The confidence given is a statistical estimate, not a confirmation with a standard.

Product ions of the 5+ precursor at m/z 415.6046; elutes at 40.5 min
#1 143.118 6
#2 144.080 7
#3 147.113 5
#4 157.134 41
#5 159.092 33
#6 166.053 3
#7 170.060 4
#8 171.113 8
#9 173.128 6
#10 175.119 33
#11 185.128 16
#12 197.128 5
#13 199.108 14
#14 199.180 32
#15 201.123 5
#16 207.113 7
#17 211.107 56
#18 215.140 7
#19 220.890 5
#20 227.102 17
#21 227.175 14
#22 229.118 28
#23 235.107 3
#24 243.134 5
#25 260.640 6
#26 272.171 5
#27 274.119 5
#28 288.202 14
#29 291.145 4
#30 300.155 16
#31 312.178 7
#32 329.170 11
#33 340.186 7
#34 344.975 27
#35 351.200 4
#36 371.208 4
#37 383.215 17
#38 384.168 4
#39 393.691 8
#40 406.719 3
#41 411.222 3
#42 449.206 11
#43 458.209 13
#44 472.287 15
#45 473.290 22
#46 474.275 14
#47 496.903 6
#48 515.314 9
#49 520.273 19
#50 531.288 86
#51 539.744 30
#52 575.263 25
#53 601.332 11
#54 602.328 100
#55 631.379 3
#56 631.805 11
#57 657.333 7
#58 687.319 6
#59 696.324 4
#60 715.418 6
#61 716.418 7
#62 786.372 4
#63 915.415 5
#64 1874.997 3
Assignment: AIWSQPELAYEEHHAHR, probability 99%
PTMs: none | Elemental formula: C93H132N28O27 | Calculated monoisotopic mass: 2072.9817 Da | Precursor mass error: +2.4 ppm | Share of listed intensity explained: 35% | Backbone bonds with an ion: 14 of 16 | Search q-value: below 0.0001 | Taxon: Homo sapiens
Assigned peaks:
#1 143.118 6 <?>
#2 144.080 7 <?>
#3 147.113 5 <?>
#4 157.134 41 <a2>
#5 159.092 33 <imm(W)>
#6 166.053 3 <?>
#7 170.060 4 <?>
#8 171.113 8 <?>
#9 173.128 6 <?>
#10 175.119 33 <y1>
#11 185.128 16 <b2>
#12 197.128 5 <?>
#13 199.108 14 <?>
#14 199.180 32 <?>
#15 201.123 5 <?>
#16 207.113 7 <?>
#17 211.107 56 <?>
#18 215.140 7 <?>
#19 220.890 5 <?>
#20 227.102 17 <?>
#21 227.175 14 <?>
#22 229.118 28 <?>
#23 235.107 3 <?>
#24 243.134 5 <?>
#25 260.640 6 <y4²⁺>
#26 272.171 5 <?>
#27 274.119 5 <?>
#28 288.202 14 <?>
#29 291.145 4 <?>
#30 300.155 16 <?>
#31 312.178 7 <y2>
#32 329.170 11 <y5²⁺>
#33 340.186 7 <int(PEL)>
#34 344.975 27 <?>
#35 351.200 4 <?>
#36 371.208 4 <b3>
#37 383.215 17 <y3>
#38 384.168 4 <?>
#39 393.691 8 <y6²⁺>
#40 406.719 3 <?>
#41 411.222 3 <int(PELA)>
#42 449.206 11 <y7-H2O²⁺>
#43 458.209 13 <y7²⁺>
#44 472.287 15 <?>
#45 473.290 22 <?>
#46 474.275 14 <?>
#47 496.903 6 <y12³⁺>
#48 515.314 9 <?>
#49 520.273 19 <y4>
#50 531.288 86 <?>
#51 539.744 30 <y8²⁺>
#52 575.263 25 <y9²⁺>
#53 601.332 11 <?>
#54 602.328 100 <?>
#55 631.379 3 <?>
#56 631.805 11 <y10²⁺>
#57 657.333 7 <y5>
#58 687.319 6 <y11-H2O²⁺>
#59 696.324 4 <y11²⁺>
#60 715.418 6 <?>
#61 716.418 7 <?>
#62 786.372 4 <y6>
#63 915.415 5 <y7>
#64 1874.997 3 <?>

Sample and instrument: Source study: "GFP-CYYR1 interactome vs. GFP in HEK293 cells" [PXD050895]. The biological material was derived from Homo sapiens. Sample details: strain: HEK293; material: cell lysate; extract: GFP-Trap affinity pull-down. Cleaved with trypsin. Peptides were fragmented with HCD and the spectra were recorded on Q Exactive HF-X.